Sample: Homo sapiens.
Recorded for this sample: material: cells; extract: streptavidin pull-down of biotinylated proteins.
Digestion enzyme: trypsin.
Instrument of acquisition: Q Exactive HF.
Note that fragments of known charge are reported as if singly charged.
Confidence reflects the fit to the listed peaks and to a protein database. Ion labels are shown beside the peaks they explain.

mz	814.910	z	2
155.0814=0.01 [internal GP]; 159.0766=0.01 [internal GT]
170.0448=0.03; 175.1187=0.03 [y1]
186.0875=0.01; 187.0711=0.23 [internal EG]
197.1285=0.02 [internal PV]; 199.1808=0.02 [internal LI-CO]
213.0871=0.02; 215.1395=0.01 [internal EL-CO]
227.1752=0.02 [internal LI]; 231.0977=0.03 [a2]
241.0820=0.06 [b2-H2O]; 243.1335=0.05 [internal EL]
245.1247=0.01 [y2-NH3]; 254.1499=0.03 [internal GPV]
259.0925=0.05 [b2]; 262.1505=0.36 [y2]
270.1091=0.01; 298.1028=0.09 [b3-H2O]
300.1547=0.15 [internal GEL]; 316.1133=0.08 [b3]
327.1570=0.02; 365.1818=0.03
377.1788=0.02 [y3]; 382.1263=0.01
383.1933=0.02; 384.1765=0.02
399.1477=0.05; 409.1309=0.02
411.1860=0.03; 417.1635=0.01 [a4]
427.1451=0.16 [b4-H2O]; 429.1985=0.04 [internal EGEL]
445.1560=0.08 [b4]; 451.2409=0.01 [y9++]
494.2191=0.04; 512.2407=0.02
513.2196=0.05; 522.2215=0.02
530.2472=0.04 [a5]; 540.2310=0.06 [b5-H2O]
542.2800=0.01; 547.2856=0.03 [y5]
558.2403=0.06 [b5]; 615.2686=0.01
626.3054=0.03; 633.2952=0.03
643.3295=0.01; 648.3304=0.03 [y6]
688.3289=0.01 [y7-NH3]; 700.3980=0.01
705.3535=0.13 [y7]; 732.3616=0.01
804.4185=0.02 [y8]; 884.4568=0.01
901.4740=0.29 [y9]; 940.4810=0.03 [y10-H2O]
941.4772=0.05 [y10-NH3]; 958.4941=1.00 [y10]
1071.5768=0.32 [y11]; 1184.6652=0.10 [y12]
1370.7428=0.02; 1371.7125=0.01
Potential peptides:
  EEGELIGPVGTGLDSR (confidence 99%)
Elemental formula: C68H113N19O27; Species: Homo sapiens; Measured neutral mass: 1627.805 Da